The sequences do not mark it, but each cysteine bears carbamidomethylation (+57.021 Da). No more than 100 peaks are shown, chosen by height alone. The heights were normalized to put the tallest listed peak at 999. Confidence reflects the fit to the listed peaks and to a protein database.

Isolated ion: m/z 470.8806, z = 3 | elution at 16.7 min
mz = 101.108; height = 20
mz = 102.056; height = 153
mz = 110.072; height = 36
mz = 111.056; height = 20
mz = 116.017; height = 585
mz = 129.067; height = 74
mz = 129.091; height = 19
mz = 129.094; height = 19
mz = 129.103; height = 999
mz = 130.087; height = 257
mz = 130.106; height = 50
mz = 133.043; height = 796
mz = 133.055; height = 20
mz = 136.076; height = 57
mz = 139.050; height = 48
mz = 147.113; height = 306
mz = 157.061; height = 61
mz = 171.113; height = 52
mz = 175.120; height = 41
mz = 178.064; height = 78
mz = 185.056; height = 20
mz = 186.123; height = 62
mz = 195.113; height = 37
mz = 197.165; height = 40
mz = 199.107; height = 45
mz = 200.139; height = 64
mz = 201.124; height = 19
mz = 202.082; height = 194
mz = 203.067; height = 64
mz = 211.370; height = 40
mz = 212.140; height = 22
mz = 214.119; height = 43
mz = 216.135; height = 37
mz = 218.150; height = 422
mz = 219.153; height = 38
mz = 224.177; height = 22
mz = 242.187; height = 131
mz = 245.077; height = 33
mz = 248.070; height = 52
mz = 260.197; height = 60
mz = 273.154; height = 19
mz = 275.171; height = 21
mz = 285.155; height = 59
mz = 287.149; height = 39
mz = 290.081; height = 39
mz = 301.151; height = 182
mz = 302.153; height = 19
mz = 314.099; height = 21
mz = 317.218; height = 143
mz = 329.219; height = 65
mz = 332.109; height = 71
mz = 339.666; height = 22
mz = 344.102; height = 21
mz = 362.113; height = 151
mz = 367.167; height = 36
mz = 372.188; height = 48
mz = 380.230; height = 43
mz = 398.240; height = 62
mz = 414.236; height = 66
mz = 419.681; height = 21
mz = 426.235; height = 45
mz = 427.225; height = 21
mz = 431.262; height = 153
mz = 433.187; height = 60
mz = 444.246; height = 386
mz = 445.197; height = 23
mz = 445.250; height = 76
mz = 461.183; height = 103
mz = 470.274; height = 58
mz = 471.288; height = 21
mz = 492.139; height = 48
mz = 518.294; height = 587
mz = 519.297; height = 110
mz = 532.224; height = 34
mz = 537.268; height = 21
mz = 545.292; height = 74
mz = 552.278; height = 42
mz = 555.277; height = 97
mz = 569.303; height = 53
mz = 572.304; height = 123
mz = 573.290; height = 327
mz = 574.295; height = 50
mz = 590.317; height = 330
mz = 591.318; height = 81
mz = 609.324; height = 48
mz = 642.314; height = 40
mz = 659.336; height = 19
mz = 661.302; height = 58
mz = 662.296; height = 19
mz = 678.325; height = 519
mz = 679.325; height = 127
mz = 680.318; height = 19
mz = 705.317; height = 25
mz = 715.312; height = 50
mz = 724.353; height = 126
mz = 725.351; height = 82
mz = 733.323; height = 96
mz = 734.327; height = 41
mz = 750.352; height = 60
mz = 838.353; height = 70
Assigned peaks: 147.113 y1; 218.150 y2; 317.218 y3; 431.262 y4; 216.135 y4^2; 518.294 y5; 678.325 y6; 339.666 y6^2; 838.353 y7; 419.681 y7^2; 242.187 b2; 329.219 b3; 444.246 b4; 573.290 b5; 287.149 b5^2; 733.323 b6; 367.167 b6^2; 129.103 y1-H2O; 130.087 y1-NH3; 200.139 y2-H2O; 201.124 y2-NH3; 414.236 y4-NH3; 661.302 y6-NH3; 224.177 b2-H2O; 426.235 b4-H2O; 427.225 b4-NH3; 555.277 b5-H2O; 715.312 b6-H2O; 101.108 a1; 545.292 a5; 171.113 internal-VA; 185.056 internal-SD-H2O; 186.123 internal-NV-CO; 202.082 internal-SN; 203.067 internal-SD; 214.119 internal-NV; 245.077 internal-DE; 248.070 internal-CS; 285.155 internal-NVA; 290.081 internal-EC; 301.151 internal-SNV; 314.099 internal-SDE-H2O; 332.109 internal-SDE; 344.102 internal-CSN-H2O; 362.113 internal-CSN; 372.188 internal-SNVA; 445.197 internal-LSDE; 461.183 internal-CSNV; 492.139 internal-SDEC; 102.056 imm(E); 133.043 imm(C(cam)); 130.106 y1-H2O M+1; 219.153 y2 M+1; 302.153 internal-SNV M+1; 445.250 b4 M+1; 519.297 y5 M+1; 574.295 b5 M+1; 679.325 y6 M+1; 734.327 b6 M+1
Leading candidate: KLSDECCSNVAK [fairly high]
Theoretical neutral mass: 1409.6279 Da
Share of listed intensity explained: 74%
Protein: Ferrous iron transport protein B (feoB, Q18C39)
Location: 282-293
Organism: Clostridioides difficile
Order taken from the database: K1-L2

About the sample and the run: This one is from Clostridioides difficile 630. The sample: strain: 630; material: spores; extract: total spore proteins, urea 8 M. Digestion was done with trypsin. The peptide ions were fragmented by HCD; the mass spectrometer was Q Exactive HF.